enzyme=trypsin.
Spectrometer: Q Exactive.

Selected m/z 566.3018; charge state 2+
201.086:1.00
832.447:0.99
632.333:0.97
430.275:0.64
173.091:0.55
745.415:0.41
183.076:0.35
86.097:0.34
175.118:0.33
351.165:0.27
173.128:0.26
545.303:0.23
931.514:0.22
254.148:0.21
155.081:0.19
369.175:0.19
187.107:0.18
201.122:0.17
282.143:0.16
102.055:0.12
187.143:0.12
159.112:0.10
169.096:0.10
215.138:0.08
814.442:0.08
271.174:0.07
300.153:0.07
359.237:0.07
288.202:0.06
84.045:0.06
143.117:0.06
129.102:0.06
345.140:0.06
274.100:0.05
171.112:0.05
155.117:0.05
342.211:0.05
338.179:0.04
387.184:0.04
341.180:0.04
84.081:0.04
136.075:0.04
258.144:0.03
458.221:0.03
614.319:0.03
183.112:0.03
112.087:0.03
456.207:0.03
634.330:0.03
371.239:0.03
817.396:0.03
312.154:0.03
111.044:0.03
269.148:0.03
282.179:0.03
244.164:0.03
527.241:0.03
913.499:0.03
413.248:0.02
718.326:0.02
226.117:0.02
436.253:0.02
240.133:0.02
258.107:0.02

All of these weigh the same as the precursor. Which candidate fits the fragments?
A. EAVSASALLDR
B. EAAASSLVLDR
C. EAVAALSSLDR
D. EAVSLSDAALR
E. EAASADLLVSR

D. Match counts for b and y ions: 8 for A, 3 for B, 5 for C, 12 for D and 3 for E.

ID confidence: high
Fragment matches:
y(1)	175.118
y(2)	288.202
y(3)	359.237
y(4)	430.275
y(5)	545.303
y(6)	632.333
y(7)	745.415
y(8)	832.447
y(9)	931.514
b(2)	201.086
b(3)	300.153
b(4)	387.184
y(2)-NH3	271.174
y(3)-NH3	342.211
y(4)-NH3	413.248
y(6)-H2O	614.319
y(8)-H2O	814.442
y(9)-H2O	913.499
b(2)-H2O	183.076
b(3)-H2O	282.143
b(4)-H2O	369.175
a(1)	102.055
a(2)	173.091
int(AV-CO)	143.117
int(VS-CO)	159.112
int(VS-H2O)	169.096
int(AV)	171.112
int(SL-CO)	173.128
int(SL-H2O)	183.112
int(VS)	187.107
int(SL)	201.122
int(AVS-H2O)	240.133
int(DAA)	258.107
int(AVS)	258.144
int(SDA)	274.100
int(SDAA)	345.140
E-H2O immonium	84.045
L/I immonium	86.097
R-NH3 immonium	112.087